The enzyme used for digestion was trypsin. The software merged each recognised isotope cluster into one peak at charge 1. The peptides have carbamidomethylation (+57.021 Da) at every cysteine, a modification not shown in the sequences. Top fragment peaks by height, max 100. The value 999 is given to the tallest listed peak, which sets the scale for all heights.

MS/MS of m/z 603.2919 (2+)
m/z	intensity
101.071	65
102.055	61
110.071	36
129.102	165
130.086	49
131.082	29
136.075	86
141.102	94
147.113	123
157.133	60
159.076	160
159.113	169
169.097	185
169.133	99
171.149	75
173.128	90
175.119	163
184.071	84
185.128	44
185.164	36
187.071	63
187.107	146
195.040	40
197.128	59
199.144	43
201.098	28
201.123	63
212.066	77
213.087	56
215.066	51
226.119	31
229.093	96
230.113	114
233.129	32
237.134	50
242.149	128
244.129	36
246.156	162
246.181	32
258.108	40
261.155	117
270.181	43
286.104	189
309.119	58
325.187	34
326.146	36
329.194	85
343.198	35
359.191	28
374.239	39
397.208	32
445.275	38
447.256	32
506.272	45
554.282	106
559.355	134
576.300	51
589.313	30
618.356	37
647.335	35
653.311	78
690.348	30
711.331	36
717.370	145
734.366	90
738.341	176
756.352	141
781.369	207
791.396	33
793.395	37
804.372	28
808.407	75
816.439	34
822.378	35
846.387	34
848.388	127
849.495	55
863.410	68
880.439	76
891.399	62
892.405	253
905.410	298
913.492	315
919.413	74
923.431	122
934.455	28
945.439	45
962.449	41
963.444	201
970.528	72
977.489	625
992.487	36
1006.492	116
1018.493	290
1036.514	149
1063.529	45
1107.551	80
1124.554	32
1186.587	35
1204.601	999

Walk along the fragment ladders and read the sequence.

The precursor, m/z 603.2919 with charge state 2+, has neutral mass 1204.569 Da.

y ladder as read from the C-terminus, with water plus a proton (19.018) as the base:
y1 175.119: +156.101 = R
y? 506.272: +331.153 = a gap, not read here
y? 653.311: +147.039 = M(+15.99)
y? 781.369: +128.058 = Q
y? 880.439: +99.070 = V
y? 977.489: +97.050 = P
The last y ion falls 228.09 short of MH+, which corresponds to perhaps M + P, or N + N (order unknown)

We read the b series from the N-terminus, starting from a proton (1.007):
b2 229.093: +228.086 = perhaps M + P, or N + N (order unknown)
b3 326.146: +97.053 = P

These steps get as far as (228.086 Da)PVQM[Oxidation](331.153 Da)R, leaving the gaps open.

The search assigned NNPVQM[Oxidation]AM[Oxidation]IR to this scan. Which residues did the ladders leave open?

- NN: calculated 228.086, observed 228.086
- AM[Oxidation]I: calculated 331.157, observed 331.153
Peptide mass: 1204.569 Da (calculated).

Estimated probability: 0.99
Marked peaks:
* 175.119 = y1
* 506.272 = y4
* 653.311 = y5
* 781.369 = y6
* 880.439 = y7
* 977.489 = y8
* 229.093 = b2
* 326.146 = b3
* 589.313 = y5-CH4SO
* 717.370 = y6-CH4SO
* 816.439 = y7-CH4SO
* 863.410 = y7-NH3
* 913.492 = y8-CH4SO
* 212.066 = b2-NH3
* 309.119 = b3-NH3
* 201.098 = a2
* 101.071 = Q immonium